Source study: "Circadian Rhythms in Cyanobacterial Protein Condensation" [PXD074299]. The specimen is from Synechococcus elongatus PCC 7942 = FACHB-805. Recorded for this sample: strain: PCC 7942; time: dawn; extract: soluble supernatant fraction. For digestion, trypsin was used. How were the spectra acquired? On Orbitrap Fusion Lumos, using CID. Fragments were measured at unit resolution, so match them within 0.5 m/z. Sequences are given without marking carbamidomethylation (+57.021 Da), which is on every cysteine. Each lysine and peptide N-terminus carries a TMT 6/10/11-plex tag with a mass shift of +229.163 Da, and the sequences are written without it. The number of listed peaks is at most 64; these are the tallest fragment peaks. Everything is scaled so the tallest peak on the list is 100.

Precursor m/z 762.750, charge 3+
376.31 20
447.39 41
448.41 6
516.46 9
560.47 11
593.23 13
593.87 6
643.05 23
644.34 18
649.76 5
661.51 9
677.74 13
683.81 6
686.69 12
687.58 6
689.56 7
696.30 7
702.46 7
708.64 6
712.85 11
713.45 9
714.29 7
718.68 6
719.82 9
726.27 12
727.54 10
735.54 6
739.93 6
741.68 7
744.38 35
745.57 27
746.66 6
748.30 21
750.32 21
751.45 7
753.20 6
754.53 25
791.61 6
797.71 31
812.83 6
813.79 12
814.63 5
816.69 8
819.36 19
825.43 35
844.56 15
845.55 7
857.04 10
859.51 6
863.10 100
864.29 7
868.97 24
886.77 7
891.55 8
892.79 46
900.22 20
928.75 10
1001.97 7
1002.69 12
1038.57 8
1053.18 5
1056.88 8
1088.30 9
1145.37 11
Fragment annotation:
516.46	y4
644.34	y5
844.56	y7
1002.69	y9
891.55	b5
1038.57	b6
643.05	b8++
686.69	b9++
1056.88	b16++
845.55	y7 13C
Call: LEQQYFFVSASLQDIIR
Confidence in the match: 0.90
Formula: C103[13C]4H165N24[15N]O30; Intensity explained: 13%; Bonds covered: 8 of 16; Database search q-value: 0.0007; Measured neutral mass: 2285.228 Da